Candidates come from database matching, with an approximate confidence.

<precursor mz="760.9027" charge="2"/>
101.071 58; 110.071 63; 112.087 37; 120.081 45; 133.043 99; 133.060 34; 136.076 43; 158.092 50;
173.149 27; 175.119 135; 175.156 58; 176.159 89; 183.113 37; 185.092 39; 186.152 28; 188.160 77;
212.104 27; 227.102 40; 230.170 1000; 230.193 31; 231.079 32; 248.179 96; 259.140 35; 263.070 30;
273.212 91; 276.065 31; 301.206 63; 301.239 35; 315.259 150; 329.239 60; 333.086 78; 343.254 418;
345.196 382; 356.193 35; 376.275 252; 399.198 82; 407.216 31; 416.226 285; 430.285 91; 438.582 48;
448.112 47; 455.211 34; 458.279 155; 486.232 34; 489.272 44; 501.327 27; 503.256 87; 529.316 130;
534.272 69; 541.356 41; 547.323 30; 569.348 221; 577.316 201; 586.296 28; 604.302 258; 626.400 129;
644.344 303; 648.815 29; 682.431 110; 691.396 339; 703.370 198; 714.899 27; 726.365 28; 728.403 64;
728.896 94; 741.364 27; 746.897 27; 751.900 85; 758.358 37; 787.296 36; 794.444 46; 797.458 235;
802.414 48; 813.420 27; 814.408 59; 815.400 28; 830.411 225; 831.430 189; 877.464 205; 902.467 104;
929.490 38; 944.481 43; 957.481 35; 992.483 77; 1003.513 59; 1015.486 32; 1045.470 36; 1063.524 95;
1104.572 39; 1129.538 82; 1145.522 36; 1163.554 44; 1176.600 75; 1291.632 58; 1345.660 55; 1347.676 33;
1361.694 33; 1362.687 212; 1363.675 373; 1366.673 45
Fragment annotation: 376.28 y1; 691.40 y3; 877.46 y5; 992.48 y6; 1063.52 y7; 1176.60 y8; 345.20 b1; 458.28 b2; 529.32 b3; 644.34 b4; 830.41 b6; 1145.52 b8; 577.32 y2-NH3; 741.36 b5-H2O; 430.29 a2; 501.33 a3; 802.41 a6; 751.90 parent-H2O 2+; 230.17 cleaved tag
Possible identities:
1) [TMT6plex]-DLADDAPW[Dioxidation]K[TMT6plex] [90%]
PTMs: a TMT 6/10/11-plex tag on the N-terminus, dioxidation on W8 and a TMT 6/10/11-plex tag on K9; Formula: C62[13C]8H107N13[15N]2O22; Theoretical neutral mass: 1519.7924 Da; Backbone bonds with an ion: 6 of 8; From protein: Filamin (Q90WF1); Location: 20-28; Taxon: Gallus gallus; Neutral mass: 1519.791 Da; Order not fixed by the main ion series: D5-A6, P7-W8

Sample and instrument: Taxon: Gallus gallus. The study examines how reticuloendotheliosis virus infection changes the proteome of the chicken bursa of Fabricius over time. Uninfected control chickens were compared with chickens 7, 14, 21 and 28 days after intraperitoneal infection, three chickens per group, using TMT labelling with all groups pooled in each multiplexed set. Experimental condition: strain: specific-pathogen-free chicken; material: bursa of Fabricius; fraction: 5. Cleavage enzyme: trypsin. MS2 spectra: HCD, acquired on Q Exactive Plus.